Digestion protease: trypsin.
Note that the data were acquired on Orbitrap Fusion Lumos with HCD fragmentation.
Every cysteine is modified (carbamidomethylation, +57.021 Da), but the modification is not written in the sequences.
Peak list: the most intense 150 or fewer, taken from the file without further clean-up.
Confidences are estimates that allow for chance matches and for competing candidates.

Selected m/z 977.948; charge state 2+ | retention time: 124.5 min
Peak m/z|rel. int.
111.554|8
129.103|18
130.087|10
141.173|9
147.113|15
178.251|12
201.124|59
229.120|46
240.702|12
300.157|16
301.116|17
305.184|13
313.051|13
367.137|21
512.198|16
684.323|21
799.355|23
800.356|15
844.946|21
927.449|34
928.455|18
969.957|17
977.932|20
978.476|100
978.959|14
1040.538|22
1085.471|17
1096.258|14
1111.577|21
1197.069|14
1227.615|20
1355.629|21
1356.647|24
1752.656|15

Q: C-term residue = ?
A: Lysine (K)

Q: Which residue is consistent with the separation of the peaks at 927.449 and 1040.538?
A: Taking the difference yields 113.089, in agreement with leucine or isoleucine (L/I), residue mass 113.084.

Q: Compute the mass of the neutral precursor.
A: Neutral mass: 1953.881 Da; formula: (m/z − 1.00728) × 2.

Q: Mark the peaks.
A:
* 147.113 = y1
* 305.184 = y3
* 684.323 = y6
* 799.355 = y7
* 927.449 = y8
* 1040.538 = y9
* 1111.577 = y10
* 1355.629 = y12
* 229.120 = b2
* 300.157 = b3
* 129.103 = y1-H2O
* 130.087 = y1-NH3
* 512.198 = b5-NH3
* 201.124 = a2
* 301.116 = internal-AND
* 800.356 = y7 M+1
* 928.455 = y8 M+1

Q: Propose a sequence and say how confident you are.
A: DLANDAEDAIKDTYDSAK 99%

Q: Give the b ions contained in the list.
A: b2 and b3.

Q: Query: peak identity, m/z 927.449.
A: mz=927.449; ion=y8; description=the last 8 residues (KDTYDSAK), charge 1+